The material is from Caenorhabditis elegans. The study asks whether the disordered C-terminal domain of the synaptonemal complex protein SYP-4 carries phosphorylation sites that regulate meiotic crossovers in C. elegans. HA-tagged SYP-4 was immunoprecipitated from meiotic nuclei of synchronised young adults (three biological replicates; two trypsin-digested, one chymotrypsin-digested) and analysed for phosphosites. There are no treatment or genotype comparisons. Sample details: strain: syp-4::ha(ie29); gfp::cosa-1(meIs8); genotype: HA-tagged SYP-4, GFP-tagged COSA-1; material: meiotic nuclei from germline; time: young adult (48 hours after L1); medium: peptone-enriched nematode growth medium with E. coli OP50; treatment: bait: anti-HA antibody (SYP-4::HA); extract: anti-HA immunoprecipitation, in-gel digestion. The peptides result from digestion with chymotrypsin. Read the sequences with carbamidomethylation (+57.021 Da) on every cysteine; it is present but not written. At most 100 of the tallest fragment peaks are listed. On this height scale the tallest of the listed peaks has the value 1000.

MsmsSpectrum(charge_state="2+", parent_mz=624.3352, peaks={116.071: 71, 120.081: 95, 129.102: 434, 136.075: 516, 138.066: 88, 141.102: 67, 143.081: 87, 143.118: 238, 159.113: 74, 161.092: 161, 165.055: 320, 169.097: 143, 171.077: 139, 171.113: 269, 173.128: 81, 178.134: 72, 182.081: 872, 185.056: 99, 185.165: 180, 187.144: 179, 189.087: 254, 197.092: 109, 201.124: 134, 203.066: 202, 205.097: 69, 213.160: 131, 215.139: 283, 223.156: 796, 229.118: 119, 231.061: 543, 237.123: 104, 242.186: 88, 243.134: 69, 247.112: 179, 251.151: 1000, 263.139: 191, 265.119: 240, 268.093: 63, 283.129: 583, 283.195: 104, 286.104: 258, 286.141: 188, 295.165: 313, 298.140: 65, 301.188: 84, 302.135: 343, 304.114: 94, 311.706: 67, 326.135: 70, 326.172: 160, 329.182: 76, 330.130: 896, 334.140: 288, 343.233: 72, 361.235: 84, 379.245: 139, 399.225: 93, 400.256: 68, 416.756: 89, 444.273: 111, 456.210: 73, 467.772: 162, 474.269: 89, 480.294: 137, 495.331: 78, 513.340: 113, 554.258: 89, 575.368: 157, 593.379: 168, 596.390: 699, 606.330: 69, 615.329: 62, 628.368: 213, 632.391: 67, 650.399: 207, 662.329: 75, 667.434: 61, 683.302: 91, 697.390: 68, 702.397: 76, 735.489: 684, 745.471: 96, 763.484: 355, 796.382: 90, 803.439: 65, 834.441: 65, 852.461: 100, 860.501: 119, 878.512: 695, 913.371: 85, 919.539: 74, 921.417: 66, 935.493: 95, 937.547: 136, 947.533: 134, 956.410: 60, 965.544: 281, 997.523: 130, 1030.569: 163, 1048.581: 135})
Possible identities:
* HLKTIGLDSTY (99%)
Formula: C56H90N14O18
Precursor mass error: +0.1 ppm
Precursor neutral mass: 1246.656 Da
Assigned peaks:
182.081 → y1 +Y
283.129 → y2 +T
997.523 → y9
251.151 → b2 +HL
379.245 → b3 +K
480.294 → b4 +T
593.379 → b5 +I
650.399 → b6 +G
763.484 → b7 +L
878.512 → b8 +D
965.544 → b9 +S
265.119 → y2-18
361.235 → b3-18
575.368 → b5-18
632.391 → b6-18
745.471 → b7-18
860.501 → b8-18
947.533 → b9-18
474.269 → b9-18^2
1048.581 → b10-18
223.156 → a2
735.489 → a7
937.547 → a9
615.329 → precursor-18^2
286.104 → internal-DST-18
286.141 → internal-GLD
304.114 → internal-DST
343.233 → internal-LKT
399.225 → internal-IGLD
400.256 → internal-KTIG
136.075 → imm(Y)